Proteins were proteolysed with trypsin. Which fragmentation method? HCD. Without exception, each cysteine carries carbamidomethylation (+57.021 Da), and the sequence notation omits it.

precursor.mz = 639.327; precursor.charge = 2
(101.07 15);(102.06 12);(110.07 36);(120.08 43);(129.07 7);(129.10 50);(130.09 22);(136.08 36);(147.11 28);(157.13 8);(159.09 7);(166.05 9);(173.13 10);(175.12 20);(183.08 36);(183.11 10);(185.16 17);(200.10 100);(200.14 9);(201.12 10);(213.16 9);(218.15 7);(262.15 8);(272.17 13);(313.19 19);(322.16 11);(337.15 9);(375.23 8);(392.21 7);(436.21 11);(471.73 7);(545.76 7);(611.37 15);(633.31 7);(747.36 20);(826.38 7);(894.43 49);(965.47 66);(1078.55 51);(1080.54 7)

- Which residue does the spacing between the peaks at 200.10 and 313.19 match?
  The match is leucine or isoleucine (L/I): gap 113.09, residue mass 113.08.

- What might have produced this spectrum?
  AQIAFNEELSR, 99%

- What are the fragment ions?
    101.07 imm. Q
  102.06 imm. E
  120.08 imm. F
  173.13 int. LS-CO
  175.12 y1
  183.08 b2-NH3
  183.11 int. LS-H2O
  200.10 b2
  201.12 int. LS
  262.15 y2
  313.19 b3
  375.23 y3
  747.36 y6
  894.43 y7
  965.47 y8
  1078.55 y9